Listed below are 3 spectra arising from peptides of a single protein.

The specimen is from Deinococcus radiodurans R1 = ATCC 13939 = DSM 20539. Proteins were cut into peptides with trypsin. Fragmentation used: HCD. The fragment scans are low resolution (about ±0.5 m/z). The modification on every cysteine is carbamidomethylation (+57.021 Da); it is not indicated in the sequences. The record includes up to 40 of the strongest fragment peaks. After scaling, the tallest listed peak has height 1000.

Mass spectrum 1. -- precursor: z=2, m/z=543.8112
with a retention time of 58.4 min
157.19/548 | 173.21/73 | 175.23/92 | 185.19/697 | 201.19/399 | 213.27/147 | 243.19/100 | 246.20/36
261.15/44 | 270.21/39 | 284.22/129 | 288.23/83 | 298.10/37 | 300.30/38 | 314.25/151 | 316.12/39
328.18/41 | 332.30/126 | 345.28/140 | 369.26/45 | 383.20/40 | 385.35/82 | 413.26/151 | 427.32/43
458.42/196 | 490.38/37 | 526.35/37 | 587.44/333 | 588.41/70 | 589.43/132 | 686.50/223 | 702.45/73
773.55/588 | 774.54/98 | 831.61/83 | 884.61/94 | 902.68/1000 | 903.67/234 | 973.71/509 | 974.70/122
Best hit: IAESVELGIR
Assignment confidence: secure
Fragment matches:
157.19/548 [a2 or y1-18] | 173.21/73 [?] | 175.23/92 [y1] | 185.19/697 [b2] | 201.19/399 [?] | 213.27/147 [?] | 243.19/100 [?] | 246.20/36 [?]
261.15/44 [?] | 270.21/39 [y2-18] | 284.22/129 [?] | 288.23/83 [y2] | 298.10/37 [?] | 300.30/38 [?] | 314.25/151 [b3] | 316.12/39 [?]
328.18/41 [y3-17] | 332.30/126 [?] | 345.28/140 [y3] | 369.26/45 [?] | 383.20/40 [b4-18] | 385.35/82 [?] | 413.26/151 [?] | 427.32/43 [?]
458.42/196 [y4] | 490.38/37 [?] | 526.35/37 [?] | 587.44/333 [y5] | 588.41/70 [y5 iso1] | 589.43/132 [?] | 686.50/223 [y6] | 702.45/73 [?]
773.55/588 [y7] | 774.54/98 [y7 iso1] | 831.61/83 [?] | 884.61/94 [y8-18 or a9] | 902.68/1000 [y8] | 903.67/234 [y8 iso1] | 973.71/509 [y9] | 974.70/122 [y9 iso1]

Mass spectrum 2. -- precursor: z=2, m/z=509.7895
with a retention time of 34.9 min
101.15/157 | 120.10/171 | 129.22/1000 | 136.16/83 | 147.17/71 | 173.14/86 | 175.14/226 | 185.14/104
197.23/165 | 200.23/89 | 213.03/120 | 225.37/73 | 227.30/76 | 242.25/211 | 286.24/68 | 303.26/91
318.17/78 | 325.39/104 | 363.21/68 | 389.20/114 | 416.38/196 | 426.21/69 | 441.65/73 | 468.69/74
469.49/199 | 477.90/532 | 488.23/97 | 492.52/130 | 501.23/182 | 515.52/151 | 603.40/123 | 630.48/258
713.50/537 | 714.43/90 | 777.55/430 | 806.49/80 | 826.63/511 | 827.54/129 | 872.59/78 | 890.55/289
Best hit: KLM[+15.9949]DVLQR
Assignment confidence: secure
Fragment matches:
101.15/157 [a1] | 120.10/171 [?] | 129.22/1000 [?] | 136.16/83 [?] | 147.17/71 [?] | 173.14/86 [?] | 175.14/226 [y1] | 185.14/104 [?]
197.23/165 [?] | 200.23/89 [?] | 213.03/120 [?] | 225.37/73 [b2-17] | 227.30/76 [?] | 242.25/211 [b2] | 286.24/68 [y2-17] | 303.26/91 [y2]
318.17/78 [?] | 325.39/104 [?] | 363.21/68 [?] | 389.20/114 [b3] | 416.38/196 [y3] | 426.21/69 [?] | 441.65/73 [?] | 468.69/74 [?]
469.49/199 [?] | 477.90/532 [?] | 488.23/97 [?] | 492.52/130 [?] | 501.23/182 [?] | 515.52/151 [y4] | 603.40/123 [b5] | 630.48/258 [y5]
713.50/537 [?] | 714.43/90 [?] | 777.55/430 [y6] | 806.49/80 [?] | 826.63/511 [?] | 827.54/129 [?] | 872.59/78 [y7-18] | 890.55/289 [y7]

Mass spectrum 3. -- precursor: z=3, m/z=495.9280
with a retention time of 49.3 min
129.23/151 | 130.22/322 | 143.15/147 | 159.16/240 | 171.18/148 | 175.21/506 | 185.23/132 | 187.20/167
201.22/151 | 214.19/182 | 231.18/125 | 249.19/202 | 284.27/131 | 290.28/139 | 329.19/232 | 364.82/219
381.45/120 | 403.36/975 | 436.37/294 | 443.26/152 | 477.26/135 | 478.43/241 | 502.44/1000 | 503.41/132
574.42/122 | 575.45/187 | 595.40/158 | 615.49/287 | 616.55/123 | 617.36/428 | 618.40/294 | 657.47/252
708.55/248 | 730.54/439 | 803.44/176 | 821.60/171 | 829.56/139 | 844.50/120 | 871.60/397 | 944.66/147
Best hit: FEKHDVDIVIDR
Assignment confidence: secure
Fragment matches:
129.23/151 [?] | 130.22/322 [?] | 143.15/147 [?] | 159.16/240 [?] | 171.18/148 [?] | 175.21/506 [y1] | 185.23/132 [?] | 187.20/167 [?]
201.22/151 [?] | 214.19/182 [?] | 231.18/125 [?] | 249.19/202 [a2] | 284.27/131 [?] | 290.28/139 [y2] | 329.19/232 [b5^2 or b8^3] | 364.82/219 [?]
381.45/120 [?] | 403.36/975 [y3] | 436.37/294 [b7^2] | 443.26/152 [?] | 477.26/135 [?] | 478.43/241 [?] | 502.44/1000 [y4] | 503.41/132 [y4 iso1]
574.42/122 [?] | 575.45/187 [?] | 595.40/158 [?] | 615.49/287 [y5] | 616.55/123 [y5 iso1] | 617.36/428 [?] | 618.40/294 [?] | 657.47/252 [b5]
708.55/248 [?] | 730.54/439 [y6] | 803.44/176 [?] | 821.60/171 [?] | 829.56/139 [y7] | 844.50/120 [?] | 871.60/397 [b7] | 944.66/147 [y8]

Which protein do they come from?
UvrABC system protein A (uvrA, Q46577).

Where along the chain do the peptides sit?
FEKHDVDIVIDR (198-209), IAESVELGIR (220-229), KLMDVLQR (908-915).

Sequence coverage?
Residues covered: 30; residues in the protein: 1016; coverage: 3%.